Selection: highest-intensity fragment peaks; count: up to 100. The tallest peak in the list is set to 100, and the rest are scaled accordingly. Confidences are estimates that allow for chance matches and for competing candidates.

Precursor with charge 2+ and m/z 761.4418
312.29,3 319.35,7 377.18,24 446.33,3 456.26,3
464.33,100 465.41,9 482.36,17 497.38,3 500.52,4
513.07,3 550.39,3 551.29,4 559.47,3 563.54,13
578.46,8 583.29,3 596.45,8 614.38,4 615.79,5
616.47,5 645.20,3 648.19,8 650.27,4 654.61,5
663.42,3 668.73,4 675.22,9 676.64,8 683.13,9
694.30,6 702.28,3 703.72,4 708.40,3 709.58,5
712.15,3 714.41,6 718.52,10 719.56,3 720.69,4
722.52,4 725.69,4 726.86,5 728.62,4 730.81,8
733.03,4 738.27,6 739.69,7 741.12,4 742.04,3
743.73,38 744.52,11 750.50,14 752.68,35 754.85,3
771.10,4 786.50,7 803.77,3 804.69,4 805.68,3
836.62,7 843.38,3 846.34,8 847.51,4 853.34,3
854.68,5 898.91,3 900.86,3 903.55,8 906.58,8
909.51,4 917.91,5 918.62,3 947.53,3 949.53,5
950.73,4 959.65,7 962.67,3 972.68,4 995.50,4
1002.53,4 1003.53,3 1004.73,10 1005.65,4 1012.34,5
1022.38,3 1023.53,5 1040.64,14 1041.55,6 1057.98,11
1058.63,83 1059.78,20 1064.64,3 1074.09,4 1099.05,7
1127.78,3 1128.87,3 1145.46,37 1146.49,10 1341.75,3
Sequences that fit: {"SFQEILQIVSPVR(+6)": "high"}
Modified residues: a heavy SILAC label on R13 | Calculated monoisotopic mass: 1520.8658 Da | Matched intensity: 47% | Bonds covered: 6 of 12 | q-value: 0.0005 | Source protein: Protein MON2 homolog (Mon2, Q80TL7) | Location: 1166-1178 | Organism: Mus musculus | Measured neutral mass: 1520.869 Da
Matched peaks: 377.18 is y3; 446.33 is y4-H2O; 464.33 is y4; 465.41 is y4 isotope; 563.54 is y5; 718.52 is b6; 719.56 is b6 isotope; 752.68 is p-H2O++; 786.50 is y7-H2O; 846.34 is b7; 847.51 is b7 isotope; 959.65 is b8; 1040.64 is b9-H2O; 1058.63 is b9; 1059.78 is b9 isotope; 1145.46 is b10; 1146.49 is b10 isotope; 1341.75 is b12

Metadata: Sample organism: Mus musculus. Sample details: strain: TtT/GF; material: cultured cells; silac mix: vehicle (light) and TGFβ (heavy); fraction: fraction 9. The digest was prepared with trypsin. Recorded on LTQ Orbitrap. Fragments were measured at unit resolution, so match them within 0.5 m/z.